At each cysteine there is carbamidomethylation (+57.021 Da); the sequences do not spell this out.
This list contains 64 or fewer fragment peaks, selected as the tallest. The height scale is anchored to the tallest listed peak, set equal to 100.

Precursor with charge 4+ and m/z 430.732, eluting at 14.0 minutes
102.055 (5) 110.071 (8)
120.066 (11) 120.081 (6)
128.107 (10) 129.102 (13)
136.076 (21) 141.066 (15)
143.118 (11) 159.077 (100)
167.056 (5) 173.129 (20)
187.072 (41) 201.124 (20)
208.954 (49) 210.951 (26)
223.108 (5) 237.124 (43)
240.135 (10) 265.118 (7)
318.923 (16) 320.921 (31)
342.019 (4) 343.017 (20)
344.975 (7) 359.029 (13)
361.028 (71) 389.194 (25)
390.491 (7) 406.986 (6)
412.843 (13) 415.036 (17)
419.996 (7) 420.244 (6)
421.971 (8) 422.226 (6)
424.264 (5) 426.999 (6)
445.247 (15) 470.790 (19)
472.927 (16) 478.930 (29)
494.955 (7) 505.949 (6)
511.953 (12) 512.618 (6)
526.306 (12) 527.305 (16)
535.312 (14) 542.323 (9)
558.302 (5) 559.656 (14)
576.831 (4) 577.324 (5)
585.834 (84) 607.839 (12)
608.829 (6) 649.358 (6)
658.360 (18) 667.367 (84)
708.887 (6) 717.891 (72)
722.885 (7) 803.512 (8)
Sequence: DAVTYTEHAKRKTVT (confidence 99%)
Molecular formula: C74H122N22O25
Calculated mass: 1718.8951 Da
Bond coverage: 8 of 14
From protein: Histone H4 (H4C1, P62805)
Protein's organism: Homo sapiens
Measured neutral mass: 1718.899 Da
Residues whose order the peaks leave open: D1-A2, A9-V14
Peak identities:
102.055 (5) [y1-H2O] 110.071 (8) [immonium H]
120.066 (11) [y1] 120.081 (6) [none]
128.107 (10) [none] 129.102 (13) [none]
136.076 (21) [immonium Y] 141.066 (15) [none]
143.118 (11) [none] 159.077 (100) [a2]
167.056 (5) [none] 173.129 (20) [none]
187.072 (41) [b2] 201.124 (20) [y2-H2O]
208.954 (49) [none] 210.951 (26) [none]
223.108 (5) [none] 237.124 (43) [int(TY-CO)]
240.135 (10) [none] 265.118 (7) [int(TY)]
318.923 (16) [none] 320.921 (31) [none]
342.019 (4) [none] 343.017 (20) [none]
344.975 (7) [none] 359.029 (13) [none]
361.028 (71) [none] 389.194 (25) [none]
390.491 (7) [none] 406.986 (6) [none]
412.843 (13) [none] 415.036 (17) [none]
419.996 (7) [none] 420.244 (6) [none]
421.971 (8) [none] 422.226 (6) [none]
424.264 (5) [none] 426.999 (6) [none]
445.247 (15) [y11³⁺] 470.790 (19) [y8²⁺]
472.927 (16) [none] 478.930 (29) [y12³⁺]
494.955 (7) [none] 505.949 (6) [none]
511.953 (12) [y13³⁺] 512.618 (6) [none]
526.306 (12) [y9-H2O²⁺] 527.305 (16) [none]
535.312 (14) [y9²⁺] 542.323 (9) [none]
558.302 (5) [none] 559.656 (14) [none]
576.831 (4) [y10-H2O²⁺] 577.324 (5) [y10-NH3²⁺]
585.834 (84) [y10²⁺] 607.839 (12) [none]
608.829 (6) [none] 649.358 (6) [none]
658.360 (18) [y11-H2O²⁺] 667.367 (84) [y11²⁺]
708.887 (6) [y12-H2O²⁺] 717.891 (72) [y12²⁺]
722.885 (7) [none] 803.512 (8) [y7]

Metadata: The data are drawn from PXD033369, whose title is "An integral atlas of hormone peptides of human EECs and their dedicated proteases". Sample from Homo sapiens. Lysates: urea lysis, methanol/chloroform peptide extraction; supernatants acidified. Reduction/alkylation, Oasis HLB SPE. Nano-LC C18 (Poroshell 50 cm), 95 min gradient, Orbitrap Exploris 480 DDA, stepped HCD. Sample details: genotype: wild type. Protease: none. Data were collected on Orbitrap Exploris 480.